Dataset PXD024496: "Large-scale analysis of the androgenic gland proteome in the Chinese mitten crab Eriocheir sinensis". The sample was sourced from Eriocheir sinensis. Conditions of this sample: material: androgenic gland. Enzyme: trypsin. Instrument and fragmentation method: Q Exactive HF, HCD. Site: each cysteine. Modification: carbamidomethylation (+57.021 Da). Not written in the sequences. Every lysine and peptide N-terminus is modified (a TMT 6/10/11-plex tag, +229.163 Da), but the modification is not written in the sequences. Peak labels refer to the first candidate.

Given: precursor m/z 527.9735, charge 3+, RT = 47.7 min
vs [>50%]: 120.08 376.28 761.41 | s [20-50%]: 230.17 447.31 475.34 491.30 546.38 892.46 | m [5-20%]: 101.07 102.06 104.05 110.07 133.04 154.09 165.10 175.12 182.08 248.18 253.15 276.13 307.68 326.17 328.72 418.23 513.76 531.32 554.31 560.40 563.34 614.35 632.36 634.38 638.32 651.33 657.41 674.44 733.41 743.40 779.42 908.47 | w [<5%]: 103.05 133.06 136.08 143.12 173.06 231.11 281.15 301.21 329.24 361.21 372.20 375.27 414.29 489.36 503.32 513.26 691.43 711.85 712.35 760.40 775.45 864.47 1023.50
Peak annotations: 376.28 is y1 +K; 475.34 is y2 +V; 546.38 is y3 +A; 674.44 is y4 +Q; 361.21 is b1 +M; 418.23 is b2 +G; 531.32 is b3 +L; 632.36 is b4 +T; 761.41 is b5 +E; 908.47 is b6 +F; 657.41 is y4-NH3; 614.35 is b4-H2O; 743.40 is b5-H2O; 503.32 is a3; 733.41 is a5; 276.13 is int(FQ); 101.07 is Q immonium; 102.06 is E immonium; 104.05 is M immonium; 120.08 is F immonium; 230.17 is tag ion
Peptide candidates:
* MGLTEFQAVK: 99%
PTMs: only the fixed ones | Chemical formula: C66[13C]8H122N14[15N]2O19S | Precursor error: -1.0 ppm | Measured neutral mass: 1580.899 Da | Order taken from the database: none